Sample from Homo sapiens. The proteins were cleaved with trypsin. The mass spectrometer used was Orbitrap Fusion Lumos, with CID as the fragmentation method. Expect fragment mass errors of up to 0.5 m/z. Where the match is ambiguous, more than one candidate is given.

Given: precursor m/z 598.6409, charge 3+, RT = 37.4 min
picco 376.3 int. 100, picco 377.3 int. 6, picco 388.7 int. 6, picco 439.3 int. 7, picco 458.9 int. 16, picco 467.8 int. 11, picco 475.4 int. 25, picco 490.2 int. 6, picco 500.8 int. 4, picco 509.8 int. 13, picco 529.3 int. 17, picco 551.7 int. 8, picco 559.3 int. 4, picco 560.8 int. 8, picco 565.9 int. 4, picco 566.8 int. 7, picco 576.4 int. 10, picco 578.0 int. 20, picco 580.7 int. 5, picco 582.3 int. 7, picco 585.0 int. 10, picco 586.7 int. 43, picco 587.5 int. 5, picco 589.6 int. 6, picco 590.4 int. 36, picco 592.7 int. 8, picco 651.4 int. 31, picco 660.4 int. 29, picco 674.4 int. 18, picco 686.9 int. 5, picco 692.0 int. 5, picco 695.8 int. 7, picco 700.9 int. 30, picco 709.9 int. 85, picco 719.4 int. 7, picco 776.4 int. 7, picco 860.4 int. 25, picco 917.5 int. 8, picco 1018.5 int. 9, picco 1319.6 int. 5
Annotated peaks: 376.3 y1 | 475.4 y2 | 590.4 y3 | 719.4 y4 | 776.4 y5 | 388.7 y5^2 | 439.3 y6^2 | 467.8 y7^2 | 560.8 y8^2 | 674.4 b4 | 860.4 b5 | 917.5 b6 | 1018.5 b7 | 509.8 b7^2 | 1319.6 b10 | 660.4 b10^2 | 709.9 b11^2 | 458.9 y7-H2O^2 | 500.8 b7-H2O^2 | 529.3 b8-H2O^2 | 651.4 b10-H2O^2 | 700.9 b11-H2O^2 | 559.3 a3 | 592.7 precursor-H2O^3 | 377.3 y1+i
Ranking:
* [TMT6plex]-N[Deamidated]QNSWGTGEDVK[TMT6plex] (confidence 0.45)
* [TMT6plex]-NQN[Deamidated]SWGTGEDVK[TMT6plex] (confidence 0.40)
* [TMT6plex]-NQ[Deamidated]NSWGTGEDVK[TMT6plex] (confidence 0.10)
Too few site-determining ions to place the modification firmly.